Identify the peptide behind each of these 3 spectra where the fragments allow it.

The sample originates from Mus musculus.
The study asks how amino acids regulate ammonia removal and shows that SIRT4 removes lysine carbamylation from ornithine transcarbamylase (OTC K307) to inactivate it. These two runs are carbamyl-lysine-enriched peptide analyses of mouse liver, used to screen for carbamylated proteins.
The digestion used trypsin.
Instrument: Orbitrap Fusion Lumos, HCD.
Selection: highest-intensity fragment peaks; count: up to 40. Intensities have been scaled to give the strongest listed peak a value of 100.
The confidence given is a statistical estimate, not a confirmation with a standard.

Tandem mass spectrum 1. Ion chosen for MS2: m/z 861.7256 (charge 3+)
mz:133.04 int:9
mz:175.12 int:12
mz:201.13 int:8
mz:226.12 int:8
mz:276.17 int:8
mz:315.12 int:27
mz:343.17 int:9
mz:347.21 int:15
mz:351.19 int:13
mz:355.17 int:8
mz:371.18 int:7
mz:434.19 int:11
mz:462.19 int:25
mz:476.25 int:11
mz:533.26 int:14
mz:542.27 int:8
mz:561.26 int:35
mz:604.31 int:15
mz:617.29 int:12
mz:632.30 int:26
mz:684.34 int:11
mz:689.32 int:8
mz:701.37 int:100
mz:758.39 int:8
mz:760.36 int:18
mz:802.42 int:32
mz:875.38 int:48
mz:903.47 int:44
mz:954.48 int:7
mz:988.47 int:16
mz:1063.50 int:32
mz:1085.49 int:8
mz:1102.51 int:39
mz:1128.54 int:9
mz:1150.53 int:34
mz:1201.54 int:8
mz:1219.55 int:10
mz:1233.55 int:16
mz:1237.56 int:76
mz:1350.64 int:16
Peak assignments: y6 701.37, y11 1237.56, b9 875.38, y8 903.47, b11 1102.51, b5 561.26, y10 1150.53, y9 1063.50, y7 802.42, b3 315.12, b6 632.30, b4 462.19, b8 760.36, y12 1350.64, b12 1233.55, b10 988.47, y3 347.21, y5 604.31, a5 533.26, y6(2+) 351.19, y1 175.12, y6-17 684.34, a4 434.19, y4 476.25, y11-18 1219.55, imm C(cam) 133.04, b11-17 1085.49, int PQ 226.12, int PQE 355.17, b7 689.32, y2 276.17, int LS 201.13
Top candidate: PGC[+57.0215]FVAGADINMLSSC[+57.0215]TTPQEATR (0.99)
Mods: carbamidomethylation on C3 and carbamidomethylation on C16; Matched intensity: 92%; From protein: Trifunctional enzyme subunit alpha, mitochondrial (Hadha, Q8BMS1); Neutral mass: 2582.155 Da

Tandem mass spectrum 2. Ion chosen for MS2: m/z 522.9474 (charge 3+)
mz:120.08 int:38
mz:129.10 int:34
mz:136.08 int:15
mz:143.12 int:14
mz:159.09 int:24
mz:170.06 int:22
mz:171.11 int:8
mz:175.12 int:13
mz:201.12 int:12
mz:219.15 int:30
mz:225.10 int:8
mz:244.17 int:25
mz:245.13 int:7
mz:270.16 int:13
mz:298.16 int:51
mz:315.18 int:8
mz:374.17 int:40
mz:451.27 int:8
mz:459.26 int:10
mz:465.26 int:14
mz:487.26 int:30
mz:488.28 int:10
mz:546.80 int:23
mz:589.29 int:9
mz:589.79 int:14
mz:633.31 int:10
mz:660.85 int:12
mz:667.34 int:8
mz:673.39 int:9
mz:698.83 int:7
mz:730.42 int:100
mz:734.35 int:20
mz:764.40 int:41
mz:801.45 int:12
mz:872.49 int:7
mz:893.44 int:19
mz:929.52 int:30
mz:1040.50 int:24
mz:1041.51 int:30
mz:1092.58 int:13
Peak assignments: imm F 120.08, y8 929.52, a2 219.15, y9(2+) 546.80, imm Y 136.08, y8(2+) 465.26, y9 1092.58, y1 175.12, y6 801.45, y11(2+) 660.85, y4 488.28, y5 673.39, y7 872.49
Top candidate: FVDLYGAQK[+57.0215]VVDR (0.90)
Mods: carbamidomethylation on K9; Matched intensity: 27%; From protein: Trifunctional enzyme subunit alpha, mitochondrial (Hadha, Q8BMS1); Neutral mass: 1565.820 Da

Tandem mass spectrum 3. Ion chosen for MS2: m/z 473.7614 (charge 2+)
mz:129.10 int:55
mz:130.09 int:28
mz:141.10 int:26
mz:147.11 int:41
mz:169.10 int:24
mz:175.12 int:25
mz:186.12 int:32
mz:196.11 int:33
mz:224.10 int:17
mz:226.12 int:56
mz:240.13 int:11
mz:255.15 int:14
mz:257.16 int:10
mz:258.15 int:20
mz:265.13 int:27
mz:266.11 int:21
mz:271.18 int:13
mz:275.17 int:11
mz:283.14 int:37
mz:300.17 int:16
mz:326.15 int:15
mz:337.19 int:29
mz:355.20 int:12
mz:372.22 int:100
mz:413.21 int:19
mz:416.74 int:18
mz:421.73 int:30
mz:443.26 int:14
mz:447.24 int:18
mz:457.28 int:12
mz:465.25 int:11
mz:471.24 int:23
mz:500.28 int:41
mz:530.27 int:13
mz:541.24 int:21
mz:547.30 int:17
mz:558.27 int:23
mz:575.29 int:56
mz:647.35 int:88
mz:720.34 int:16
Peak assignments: y3 372.22, y6 647.35, b5 575.29, int PQ 226.12, y1-18 129.10, y5 500.28, y1 147.11, b2-17 283.14, y1-17 130.09, int AP-28 141.10, int AP 169.10, b5-17 558.27, y2-17 258.15, y7(2+) 416.74, b3 447.24, a5 547.30, b2 300.17, y4 443.26, y3-17 355.20, precursor-17(2+) 465.25, y2 275.17, y2-18 257.16
Top candidate: NK[+57.0215]FGAPQK (0.80); alternatively [+57.0215]-NKFGAPQK (0.10)
From protein: Trifunctional enzyme subunit alpha, mitochondrial (Hadha, Q8BMS1); Neutral mass: 945.508 Da